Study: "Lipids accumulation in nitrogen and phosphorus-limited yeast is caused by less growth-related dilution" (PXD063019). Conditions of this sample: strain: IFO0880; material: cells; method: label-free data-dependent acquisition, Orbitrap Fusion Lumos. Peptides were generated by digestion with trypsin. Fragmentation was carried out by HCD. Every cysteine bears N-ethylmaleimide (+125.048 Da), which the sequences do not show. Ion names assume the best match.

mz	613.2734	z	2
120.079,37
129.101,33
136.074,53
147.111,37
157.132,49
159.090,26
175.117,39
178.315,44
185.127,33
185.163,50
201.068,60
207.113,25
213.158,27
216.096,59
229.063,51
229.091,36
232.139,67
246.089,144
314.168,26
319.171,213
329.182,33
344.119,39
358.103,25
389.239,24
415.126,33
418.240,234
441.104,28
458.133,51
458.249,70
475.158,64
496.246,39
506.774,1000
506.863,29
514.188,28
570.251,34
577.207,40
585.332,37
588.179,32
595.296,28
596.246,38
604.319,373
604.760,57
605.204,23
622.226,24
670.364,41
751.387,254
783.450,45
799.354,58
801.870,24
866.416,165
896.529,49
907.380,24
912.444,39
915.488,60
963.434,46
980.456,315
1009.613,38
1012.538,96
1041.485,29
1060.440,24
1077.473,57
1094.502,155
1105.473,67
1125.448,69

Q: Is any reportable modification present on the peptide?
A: The answer is no.

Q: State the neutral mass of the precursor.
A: (m/z − 1.00728) × 2 = 1224.532 Da.

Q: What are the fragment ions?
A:
  120.079 imm F
  159.090 imm W
  175.117 y1
  229.063 b2-NH3
  229.091 internal NN
  232.139 y2
  246.089 b2
  319.171 y3
  344.119 internal NND
  418.240 y4
  458.133 b4-NH3
  475.158 b4
  604.319 y5
  604.760 precursor-NH3^2+
  605.204 b5-NH3
  622.226 b5
  751.387 y6
  866.416 y7
  907.380 b7
  963.434 y8-NH3
  980.456 y8
  1077.473 y9-NH3
  1094.502 y9

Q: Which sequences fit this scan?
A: MNNDFWVSGR
Chance of being right: 0.99

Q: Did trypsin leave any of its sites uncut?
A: No missed sites.